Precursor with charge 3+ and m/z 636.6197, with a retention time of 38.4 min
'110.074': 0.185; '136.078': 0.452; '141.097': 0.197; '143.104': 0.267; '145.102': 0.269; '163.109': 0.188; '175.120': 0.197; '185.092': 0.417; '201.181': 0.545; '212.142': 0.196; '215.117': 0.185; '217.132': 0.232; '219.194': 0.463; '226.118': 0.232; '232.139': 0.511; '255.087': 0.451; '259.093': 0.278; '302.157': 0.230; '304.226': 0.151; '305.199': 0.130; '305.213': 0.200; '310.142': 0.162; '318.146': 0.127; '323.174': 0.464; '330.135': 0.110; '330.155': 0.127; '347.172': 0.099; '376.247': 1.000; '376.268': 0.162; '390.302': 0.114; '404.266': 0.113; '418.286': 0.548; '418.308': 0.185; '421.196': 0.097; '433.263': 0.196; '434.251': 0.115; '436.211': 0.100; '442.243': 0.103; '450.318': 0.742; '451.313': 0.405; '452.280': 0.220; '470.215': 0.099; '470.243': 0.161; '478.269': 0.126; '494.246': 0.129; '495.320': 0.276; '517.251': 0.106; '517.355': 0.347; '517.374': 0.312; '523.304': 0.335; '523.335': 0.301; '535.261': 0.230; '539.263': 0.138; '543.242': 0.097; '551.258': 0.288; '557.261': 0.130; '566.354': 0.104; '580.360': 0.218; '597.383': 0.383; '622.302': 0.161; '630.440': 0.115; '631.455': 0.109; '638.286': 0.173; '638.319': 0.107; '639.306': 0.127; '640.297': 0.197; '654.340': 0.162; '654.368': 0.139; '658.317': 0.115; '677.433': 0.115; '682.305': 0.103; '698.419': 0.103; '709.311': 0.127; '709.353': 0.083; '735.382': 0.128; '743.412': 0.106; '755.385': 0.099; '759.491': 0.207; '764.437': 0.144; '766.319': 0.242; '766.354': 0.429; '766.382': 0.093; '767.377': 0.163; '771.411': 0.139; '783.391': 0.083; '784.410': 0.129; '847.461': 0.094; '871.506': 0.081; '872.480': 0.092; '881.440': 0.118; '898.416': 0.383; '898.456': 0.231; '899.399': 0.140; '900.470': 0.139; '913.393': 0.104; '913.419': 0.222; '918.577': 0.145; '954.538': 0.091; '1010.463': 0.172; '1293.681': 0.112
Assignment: [iTRAQ8plex]-AFMEDPFGASGFDGR, 99%
Modifications: an iTRAQ 8-plex tag on the N-terminus
Molecular formula: C78[13C]7H122N21[15N]O26S
Monoisotopic mass: 1906.8827 Da
Intensity explained: 21%
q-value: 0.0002
Measured neutral mass: 1906.837 Da
Order taken from the database: F2-M3, G8-A9, G11-F12
Fragment assignments: y1 175.120, y2-17 215.117, y2 232.139, cleaved tag 305.213, y3-17 330.135, y3 347.172, b1 376.247, a2 495.320, y5 551.258, y6 638.286, b3 654.368, y8 766.354, b4 783.391, b5 898.416, y9 913.419, y10 1010.463

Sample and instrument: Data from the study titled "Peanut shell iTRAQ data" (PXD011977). The material is from Arachis hypogaea. The protease here was trypsin. Data were collected on TripleTOF 5600.